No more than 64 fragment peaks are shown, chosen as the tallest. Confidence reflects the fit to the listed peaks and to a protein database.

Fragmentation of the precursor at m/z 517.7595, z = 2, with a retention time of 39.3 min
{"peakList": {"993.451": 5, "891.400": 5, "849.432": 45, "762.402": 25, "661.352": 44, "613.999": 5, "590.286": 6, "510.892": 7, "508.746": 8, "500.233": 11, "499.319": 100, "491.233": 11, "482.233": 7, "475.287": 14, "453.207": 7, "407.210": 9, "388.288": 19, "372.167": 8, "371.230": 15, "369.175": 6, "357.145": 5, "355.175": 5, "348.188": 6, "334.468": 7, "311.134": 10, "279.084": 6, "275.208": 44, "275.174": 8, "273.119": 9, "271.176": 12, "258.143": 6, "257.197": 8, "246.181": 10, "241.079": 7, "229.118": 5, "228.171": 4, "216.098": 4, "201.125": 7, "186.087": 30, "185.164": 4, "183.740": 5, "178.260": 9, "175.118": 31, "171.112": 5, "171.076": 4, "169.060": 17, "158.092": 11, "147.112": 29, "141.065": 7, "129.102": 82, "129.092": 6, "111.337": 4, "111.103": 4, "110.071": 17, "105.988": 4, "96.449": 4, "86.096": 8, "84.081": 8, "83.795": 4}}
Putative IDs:
1) ANSTGESLQK (0.99)
Calculated mass: 1033.5040 Da
Precursor error: +0.4 ppm
Intensity explained: 45%
Bond coverage: 7 of 9
Precursor neutral mass: 1033.504 Da
Residues whose order the peaks leave open: G5-E6, S7-L8
What each peak is:
* 84.081 = immonium K-NH3
* 86.096 = immonium L/I
* 129.102 = y1-H2O
* 147.112 = y1
* 158.092 = a2
* 169.060 = b2-NH3
* 186.087 = b2
* 258.143 = y2-NH3
* 273.119 = b3
* 275.174 = y2
* 357.145 = b4-NH3
* 371.230 = y3-NH3
* 475.287 = y4
* 482.233 = y9++
* 508.746 = precursor-H2O++
* 661.352 = y6
* 762.402 = y7
* 849.432 = y8

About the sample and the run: Experimental condition: organism: Saccharomyces cerevisiae. Proteins were subjected to digestion with trypsin. Dissociation method: HCD.